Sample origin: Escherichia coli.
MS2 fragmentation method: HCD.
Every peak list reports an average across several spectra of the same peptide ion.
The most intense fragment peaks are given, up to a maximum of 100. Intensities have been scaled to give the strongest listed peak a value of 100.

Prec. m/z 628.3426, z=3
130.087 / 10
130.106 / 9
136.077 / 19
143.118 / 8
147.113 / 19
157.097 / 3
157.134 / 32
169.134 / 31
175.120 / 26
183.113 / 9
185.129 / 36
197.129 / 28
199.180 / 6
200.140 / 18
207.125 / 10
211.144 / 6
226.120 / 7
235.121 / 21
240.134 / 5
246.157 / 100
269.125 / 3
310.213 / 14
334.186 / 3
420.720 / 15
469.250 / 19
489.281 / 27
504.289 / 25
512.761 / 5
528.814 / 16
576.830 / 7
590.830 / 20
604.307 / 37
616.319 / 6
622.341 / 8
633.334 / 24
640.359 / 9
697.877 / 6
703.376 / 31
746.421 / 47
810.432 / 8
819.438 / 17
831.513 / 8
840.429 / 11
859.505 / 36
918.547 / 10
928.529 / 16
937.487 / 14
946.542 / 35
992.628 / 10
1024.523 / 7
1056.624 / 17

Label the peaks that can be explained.
| m/z | ion |
|---|---|
| 175.120 | y1 |
| 207.125 | internal PH-CO |
| 235.121 | internal PH |
| 246.157 | y2 |
| 269.125 | b2-NH3 |
| 334.186 | internal PHV |
| 420.720 | y7^2 |
| 469.250 | y8^2 |
| 489.281 | y4 |
| 504.289 | internal RFTV |
| 512.761 | y9^2 |
| 590.830 | b10^2 |
| 604.307 | y5 |
| 622.341 | precursor-H2O^3 |
| 633.334 | b5 |
| 640.359 | b11^2 |
| 697.877 | b12^2 |
| 703.376 | y6 |
| 746.421 | b6 |
| 810.432 | b14-H2O^2 |
| 819.438 | b14^2 |
| 831.513 | a7 |
| 840.429 | y7 |
| 859.505 | b7 |
| 918.547 | a8 |
| 928.529 | b8-H2O |
| 937.487 | y8 |
| 946.542 | b8 |
| 1024.523 | y9 |

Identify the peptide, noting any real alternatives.
- ERFTVLISPHVN[+0.9840]KDAR | almost certain

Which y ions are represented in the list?
y1, y2, y4, y5, y6, y7, y8 and y9.

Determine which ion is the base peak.
The signal at m/z 246.157 is annotated y2: the last 2 residues (AR), charge 1+.

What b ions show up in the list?
b5, b6, b7, b8, b10, b11, b12 and b14.

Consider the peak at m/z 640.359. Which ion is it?
The peak at m/z 640.359 belongs to b11^2, i.e. the first 11 residues (ERFTVLISPHV), charge 2+.